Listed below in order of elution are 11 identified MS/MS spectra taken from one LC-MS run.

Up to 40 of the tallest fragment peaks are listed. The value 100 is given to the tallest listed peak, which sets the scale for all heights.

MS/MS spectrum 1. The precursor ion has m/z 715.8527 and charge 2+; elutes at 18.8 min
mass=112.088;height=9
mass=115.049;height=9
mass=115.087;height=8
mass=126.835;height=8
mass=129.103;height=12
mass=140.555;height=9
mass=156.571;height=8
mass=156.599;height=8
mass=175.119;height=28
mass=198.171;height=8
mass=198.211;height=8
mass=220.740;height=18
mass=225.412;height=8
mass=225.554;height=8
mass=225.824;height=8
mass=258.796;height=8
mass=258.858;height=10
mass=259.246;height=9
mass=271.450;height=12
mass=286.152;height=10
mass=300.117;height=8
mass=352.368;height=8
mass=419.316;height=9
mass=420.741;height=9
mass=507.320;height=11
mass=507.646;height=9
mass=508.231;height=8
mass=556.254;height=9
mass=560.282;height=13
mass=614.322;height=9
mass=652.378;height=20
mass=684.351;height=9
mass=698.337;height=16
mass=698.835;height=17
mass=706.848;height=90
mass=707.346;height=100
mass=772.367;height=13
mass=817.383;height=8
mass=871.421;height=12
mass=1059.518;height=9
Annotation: y1 +R (175.119); y4 +EQQ (560.282); y6 +QE (817.383); y8 +LE (1059.518); b5 (614.322); b7 +QE (871.421); y2-NH3 (286.152); b9-NH3²⁺ (556.254); precursor-H2O²⁺ (706.848); precursor-NH3²⁺ (707.346); immonium R-NH3 (112.088)
Hits:
1. QSRLEQEEQQR: 0.90
Elemental formula: C56H95N21O23
Mass error: -0.1 ppm
Organism: Homo sapiens
Precursor neutral mass: 1429.691 Da

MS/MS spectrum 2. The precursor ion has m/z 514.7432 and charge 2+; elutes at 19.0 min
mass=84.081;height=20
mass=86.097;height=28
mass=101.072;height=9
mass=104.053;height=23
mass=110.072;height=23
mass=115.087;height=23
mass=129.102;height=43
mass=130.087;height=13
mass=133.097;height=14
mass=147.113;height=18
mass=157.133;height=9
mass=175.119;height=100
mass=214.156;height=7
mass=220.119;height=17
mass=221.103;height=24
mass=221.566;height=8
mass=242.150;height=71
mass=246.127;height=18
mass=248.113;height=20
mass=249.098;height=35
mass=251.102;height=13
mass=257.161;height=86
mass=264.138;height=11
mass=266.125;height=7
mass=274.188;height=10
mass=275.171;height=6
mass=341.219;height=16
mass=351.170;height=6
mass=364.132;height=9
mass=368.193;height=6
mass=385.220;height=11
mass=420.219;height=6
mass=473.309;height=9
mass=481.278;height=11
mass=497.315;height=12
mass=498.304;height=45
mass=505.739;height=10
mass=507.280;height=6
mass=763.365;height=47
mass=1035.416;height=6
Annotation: y1 +K (147.113); y3 +GA (275.171); y7 (763.365); b2 +QH (266.125); y1-H2O (129.102); y1-NH3 (130.087); y3-H2O (257.161); b2-H2O (248.113); b2-NH3 (249.098); a1 (101.072); precursor-H2O²⁺ (505.739); immonium K-NH3 (84.081); immonium H (110.072)
Hits:
1. QHPFEDGAK: 0.90
Elemental formula: C45H65N13O15
Mass error: -0.4 ppm
Organism: Homo sapiens
Precursor neutral mass: 1027.472 Da

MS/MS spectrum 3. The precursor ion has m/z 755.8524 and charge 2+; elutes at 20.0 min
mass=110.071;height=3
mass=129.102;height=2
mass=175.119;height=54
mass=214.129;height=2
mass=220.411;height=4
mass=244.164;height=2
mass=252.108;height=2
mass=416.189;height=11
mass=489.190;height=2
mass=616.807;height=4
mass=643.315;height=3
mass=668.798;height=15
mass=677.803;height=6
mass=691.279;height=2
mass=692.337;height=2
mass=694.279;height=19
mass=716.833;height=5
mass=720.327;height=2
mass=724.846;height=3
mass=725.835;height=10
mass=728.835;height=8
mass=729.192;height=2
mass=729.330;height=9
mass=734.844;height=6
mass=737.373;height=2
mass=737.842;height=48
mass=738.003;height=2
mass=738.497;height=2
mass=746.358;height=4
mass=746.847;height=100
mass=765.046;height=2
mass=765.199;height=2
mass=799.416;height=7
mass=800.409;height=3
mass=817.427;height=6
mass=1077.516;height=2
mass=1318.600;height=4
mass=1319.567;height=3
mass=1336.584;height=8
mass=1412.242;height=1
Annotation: y1 +R (175.119); y8 (817.427); b2 +GR (214.129); b4 +SD (416.189); b6 +YD (694.279); b13 (1336.584); b13²⁺ (668.798); y8-H2O (799.416); y10-H2O (1077.516); b13-NH3 (1319.567); precursor-H2O²⁺ (746.847)
Hits:
1. GRSDYDGIGSRGDR: 0.90
Elemental formula: C59H95N23O24
Mass error: -1.2 ppm
Organism: Homo sapiens
Precursor neutral mass: 1509.690 Da

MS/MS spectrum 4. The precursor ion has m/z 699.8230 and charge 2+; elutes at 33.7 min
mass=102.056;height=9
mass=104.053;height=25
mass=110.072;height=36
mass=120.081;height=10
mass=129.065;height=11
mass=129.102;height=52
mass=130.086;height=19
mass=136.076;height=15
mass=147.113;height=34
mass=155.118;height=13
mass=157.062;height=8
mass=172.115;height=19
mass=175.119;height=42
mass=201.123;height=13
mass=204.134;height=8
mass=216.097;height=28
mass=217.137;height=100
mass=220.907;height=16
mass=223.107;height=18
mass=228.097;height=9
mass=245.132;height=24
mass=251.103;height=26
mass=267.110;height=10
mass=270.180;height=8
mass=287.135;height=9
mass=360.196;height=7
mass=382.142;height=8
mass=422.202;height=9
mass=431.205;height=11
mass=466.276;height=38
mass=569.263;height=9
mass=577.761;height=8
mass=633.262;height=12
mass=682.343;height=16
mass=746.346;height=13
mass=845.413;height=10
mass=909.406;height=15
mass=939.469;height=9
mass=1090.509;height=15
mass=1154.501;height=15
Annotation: y1 +K (147.113); y3 +HM(ox) (431.205); y5 +SD (633.262); y6 +I (746.346); y7 +Y (909.406); y10 +SSA (1154.501); y10²⁺ (577.761); b2 +ML (245.132); y1-H2O (129.102); y1-NH3 (130.086); y5-CH4SO (569.263); y7-CH4SO (845.413); y10-CH4SO (1090.509); a2 (217.137); internal LS (201.123); immonium M (104.053); immonium H (110.072); immonium Y (136.076)
Hits:
1. MLSSAYISDHM(ox)K: 0.99
Elemental formula: C59H95N15O20S2
Mass error: -0.3 ppm
Organism: Homo sapiens
Precursor neutral mass: 1397.631 Da

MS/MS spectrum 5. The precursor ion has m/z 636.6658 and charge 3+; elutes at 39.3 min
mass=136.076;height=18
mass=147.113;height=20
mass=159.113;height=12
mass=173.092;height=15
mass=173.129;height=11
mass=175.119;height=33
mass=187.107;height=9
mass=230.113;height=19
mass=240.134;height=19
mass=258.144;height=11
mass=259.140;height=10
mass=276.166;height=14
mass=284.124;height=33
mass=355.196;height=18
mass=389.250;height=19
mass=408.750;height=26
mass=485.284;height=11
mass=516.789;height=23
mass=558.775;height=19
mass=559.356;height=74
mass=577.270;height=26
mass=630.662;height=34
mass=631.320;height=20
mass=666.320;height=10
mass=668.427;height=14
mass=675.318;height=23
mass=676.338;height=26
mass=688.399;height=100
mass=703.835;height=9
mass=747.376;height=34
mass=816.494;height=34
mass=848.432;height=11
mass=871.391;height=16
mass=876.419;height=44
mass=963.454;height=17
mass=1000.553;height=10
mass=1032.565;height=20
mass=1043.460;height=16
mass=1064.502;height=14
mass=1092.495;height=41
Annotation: y1 +R (175.119); y2 +T (276.166); y3 +L (389.250); y5 +GL (559.356); y6 +E (688.399); y7 +K (816.494); y7²⁺ (408.750); y9 +SE (1032.565); y9²⁺ (516.789); b5 (577.270); b6 +V (676.338); b7 +A (747.376); b8 +E (876.419); b9 +S (963.454); b10 +E (1092.495); b12²⁺ +KE (675.318); b13²⁺ +G (703.835); y2-NH3 (259.140); b12-H2O²⁺ (666.320); a10 (1064.502); precursor-H2O³⁺ (630.662); internal EK-H2O (240.134); internal EK (258.144)
Hits:
1. FGRTDVAESEKEGLLTR: 0.99
Elemental formula: C81H134N24O29
Mass error: +0.4 ppm
Precursor neutral mass: 1906.976 Da

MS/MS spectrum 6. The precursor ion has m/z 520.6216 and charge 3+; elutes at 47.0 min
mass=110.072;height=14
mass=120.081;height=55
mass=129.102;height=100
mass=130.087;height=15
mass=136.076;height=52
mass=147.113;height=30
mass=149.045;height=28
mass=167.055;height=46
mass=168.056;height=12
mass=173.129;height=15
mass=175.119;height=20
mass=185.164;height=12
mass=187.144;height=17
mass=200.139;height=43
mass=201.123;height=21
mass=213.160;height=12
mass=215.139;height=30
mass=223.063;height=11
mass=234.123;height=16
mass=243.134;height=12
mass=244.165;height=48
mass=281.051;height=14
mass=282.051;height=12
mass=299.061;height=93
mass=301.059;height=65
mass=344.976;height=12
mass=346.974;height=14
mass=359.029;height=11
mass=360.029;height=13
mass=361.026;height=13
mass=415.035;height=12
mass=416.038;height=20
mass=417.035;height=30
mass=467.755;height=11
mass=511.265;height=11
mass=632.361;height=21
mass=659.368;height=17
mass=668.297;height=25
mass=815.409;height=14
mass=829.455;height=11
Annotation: y1 +K (147.113); y5 (632.361); y11²⁺ (659.368); b2 +LE (243.134); b7 (815.409); y1-H2O (129.102); y1-NH3 (130.087); a2 (215.139)
Hits:
1. LEKTIDDLEDKLK: 0.90
Elemental formula: C68H118N16O25
Mass error: -1.6 ppm
Organism: Homo sapiens
Precursor neutral mass: 1558.843 Da

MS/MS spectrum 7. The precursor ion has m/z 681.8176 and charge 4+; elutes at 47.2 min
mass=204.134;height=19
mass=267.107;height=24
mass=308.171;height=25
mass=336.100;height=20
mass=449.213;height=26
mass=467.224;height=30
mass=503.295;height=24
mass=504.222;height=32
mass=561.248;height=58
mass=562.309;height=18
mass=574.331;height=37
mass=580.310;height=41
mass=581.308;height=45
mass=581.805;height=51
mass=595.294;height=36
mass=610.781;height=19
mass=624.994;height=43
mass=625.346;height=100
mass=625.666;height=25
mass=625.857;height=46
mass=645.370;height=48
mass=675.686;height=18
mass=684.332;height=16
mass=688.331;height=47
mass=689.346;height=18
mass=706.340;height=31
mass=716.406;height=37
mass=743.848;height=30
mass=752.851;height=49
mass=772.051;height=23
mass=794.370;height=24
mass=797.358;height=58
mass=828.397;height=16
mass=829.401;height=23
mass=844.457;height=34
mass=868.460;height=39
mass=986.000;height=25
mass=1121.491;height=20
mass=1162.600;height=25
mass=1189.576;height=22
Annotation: y4 (503.295); y5 +A (574.331); y6 +A (645.370); y7 +A (716.406); y8 +Q (844.457); y11 +SEE (1189.576); y11²⁺ (595.294); y12²⁺ +W (688.331); y13²⁺ +E (752.851); b6 (706.340); b8²⁺ +WD (504.222); b9 +N (1121.491); b9²⁺ (561.248); b10²⁺ +V (610.781); y13-H2O²⁺ (743.848)
Hits:
1. VFHHNAWDNVEWSEEQAAAAERK: 0.99
Elemental formula: C120H170N36O38
Mass error: -2.3 ppm
Precursor neutral mass: 2723.241 Da

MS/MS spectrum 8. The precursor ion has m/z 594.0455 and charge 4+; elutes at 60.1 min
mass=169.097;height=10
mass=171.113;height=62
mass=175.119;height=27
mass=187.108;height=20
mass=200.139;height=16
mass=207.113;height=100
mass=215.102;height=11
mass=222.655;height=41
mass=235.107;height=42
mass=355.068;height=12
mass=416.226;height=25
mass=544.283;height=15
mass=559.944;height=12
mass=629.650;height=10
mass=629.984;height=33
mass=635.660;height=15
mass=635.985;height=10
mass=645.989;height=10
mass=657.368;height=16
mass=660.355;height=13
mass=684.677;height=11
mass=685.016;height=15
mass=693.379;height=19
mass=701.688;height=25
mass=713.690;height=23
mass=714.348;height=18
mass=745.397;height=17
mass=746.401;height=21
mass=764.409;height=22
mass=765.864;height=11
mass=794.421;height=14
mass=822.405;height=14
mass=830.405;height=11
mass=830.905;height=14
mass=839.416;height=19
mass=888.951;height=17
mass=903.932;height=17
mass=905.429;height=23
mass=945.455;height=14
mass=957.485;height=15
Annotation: y1 +R (175.119); y3²⁺ +LR (222.655); y10²⁺ (660.355); y13²⁺ +END (839.416); y13³⁺ (559.944); y14²⁺ +V (888.951); y15³⁺ +Q (635.660); y16³⁺ +F (684.677); y17³⁺ +S (713.690); b2 +YA (235.107); y13-H2O²⁺ (830.405); y13-NH3²⁺ (830.905); a2 (207.113); y16³⁺ M+1 (685.016)
Hits:
1. YASFQVENDQERFLSDLRR: 0.90
Elemental formula: C103H157N31O34
Mass error: +0.8 ppm
Organism: Homo sapiens
Precursor neutral mass: 2372.153 Da
Probably mixed in: AVVPAKYLDEDTIYHLQPSGR (4+), giving b2 (171.113); y4 (416.226); y5 (544.283); y6 (657.368); y7 (794.421); y8 (957.485)

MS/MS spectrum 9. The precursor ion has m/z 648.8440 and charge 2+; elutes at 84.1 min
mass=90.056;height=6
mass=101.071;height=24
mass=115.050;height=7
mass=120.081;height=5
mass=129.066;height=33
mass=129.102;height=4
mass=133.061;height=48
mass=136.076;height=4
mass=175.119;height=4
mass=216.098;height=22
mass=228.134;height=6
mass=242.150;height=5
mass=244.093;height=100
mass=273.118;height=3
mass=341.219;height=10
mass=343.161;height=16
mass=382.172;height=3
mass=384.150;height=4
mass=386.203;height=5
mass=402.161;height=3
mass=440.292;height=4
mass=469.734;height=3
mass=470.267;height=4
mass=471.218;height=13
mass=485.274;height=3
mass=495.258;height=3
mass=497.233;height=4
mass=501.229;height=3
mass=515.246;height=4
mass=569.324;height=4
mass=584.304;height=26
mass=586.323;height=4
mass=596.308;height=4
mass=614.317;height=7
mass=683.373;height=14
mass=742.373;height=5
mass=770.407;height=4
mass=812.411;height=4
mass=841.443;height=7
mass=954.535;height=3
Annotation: y4 (440.292); y5 +E (569.324); b2 +SQ (216.098); b3 +G (273.118); b4 +L (386.203); b5 +D (501.229); y1-H2O (129.102); immonium Q (101.071)
Hits:
1. SQGLDVQEPPVK: 0.90
Elemental formula: C56H93N15O20
Mass error: +1.0 ppm
Organism: Homo sapiens
Precursor neutral mass: 1295.673 Da

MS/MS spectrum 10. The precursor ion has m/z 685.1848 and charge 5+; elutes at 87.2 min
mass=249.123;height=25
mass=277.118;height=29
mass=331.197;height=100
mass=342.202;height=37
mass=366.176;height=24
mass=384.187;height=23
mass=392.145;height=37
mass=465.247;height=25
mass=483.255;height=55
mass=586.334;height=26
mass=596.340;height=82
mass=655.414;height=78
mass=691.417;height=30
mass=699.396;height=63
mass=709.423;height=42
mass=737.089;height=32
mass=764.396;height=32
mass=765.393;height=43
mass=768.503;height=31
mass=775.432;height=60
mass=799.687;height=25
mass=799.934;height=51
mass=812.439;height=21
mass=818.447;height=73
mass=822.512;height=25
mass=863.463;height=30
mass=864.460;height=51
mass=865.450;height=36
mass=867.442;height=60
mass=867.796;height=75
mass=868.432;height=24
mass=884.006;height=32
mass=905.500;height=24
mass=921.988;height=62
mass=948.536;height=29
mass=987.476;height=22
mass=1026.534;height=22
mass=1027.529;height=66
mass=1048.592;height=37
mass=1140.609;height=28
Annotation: y3 +PSK (331.197); y6 +PKV (655.414); y7 +I (768.503); y16²⁺ (884.006); y17²⁺ +E (948.536); y19²⁺ +SI (1048.592); y19³⁺ (699.396); y20³⁺ +I (737.089); y21³⁺ +D (775.432); y22³⁺ +E (818.447); b7 (709.423); b8 +I (822.512); b7-H2O (691.417); internal PQGT (384.187); internal FED (392.145); internal PQGTV (483.255); internal PQGTVI (596.340)
Hits:
1. LLPQGTVIFEDISIEHFEGTVTKVIPKVPSK: 0.90
Elemental formula: C159H257N37O46
Mass error: -0.9 ppm
Organism: Homo sapiens
Precursor neutral mass: 3420.888 Da

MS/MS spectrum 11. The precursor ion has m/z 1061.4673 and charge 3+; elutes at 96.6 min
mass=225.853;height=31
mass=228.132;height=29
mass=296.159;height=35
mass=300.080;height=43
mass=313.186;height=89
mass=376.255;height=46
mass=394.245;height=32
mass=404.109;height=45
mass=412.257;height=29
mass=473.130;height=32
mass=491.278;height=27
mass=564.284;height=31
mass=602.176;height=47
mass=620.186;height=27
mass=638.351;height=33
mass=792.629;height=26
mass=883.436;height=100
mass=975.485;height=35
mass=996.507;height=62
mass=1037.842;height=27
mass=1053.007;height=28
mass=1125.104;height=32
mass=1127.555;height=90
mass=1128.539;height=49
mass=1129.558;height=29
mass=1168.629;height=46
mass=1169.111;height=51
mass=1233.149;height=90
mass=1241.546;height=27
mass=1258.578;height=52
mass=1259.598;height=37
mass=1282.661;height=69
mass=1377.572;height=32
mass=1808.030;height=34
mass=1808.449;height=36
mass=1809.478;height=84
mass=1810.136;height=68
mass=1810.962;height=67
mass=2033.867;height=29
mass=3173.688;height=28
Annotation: y3 +KTK (376.255); y4 +D (491.278); y5 +F (638.351); y7 +NM (883.436); y8 +I (996.507); y9 +M (1127.555); y9²⁺ (564.284); b3 +(pyro)-QAL (296.159)
Hits:
1. (pyro)-QALVNCNWSSFNDETCLM(ox)MINMFDKTK: 0.85
Elemental formula: C136H208N34O44S5
Mass error: +3.6 ppm
Organism: Homo sapiens
Precursor neutral mass: 3181.380 Da

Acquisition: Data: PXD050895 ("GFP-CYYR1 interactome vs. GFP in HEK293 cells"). The origin of the sample is Homo sapiens. Digestion was done with trypsin. Mass spectrometer Q Exactive HF-X, fragmentation HCD.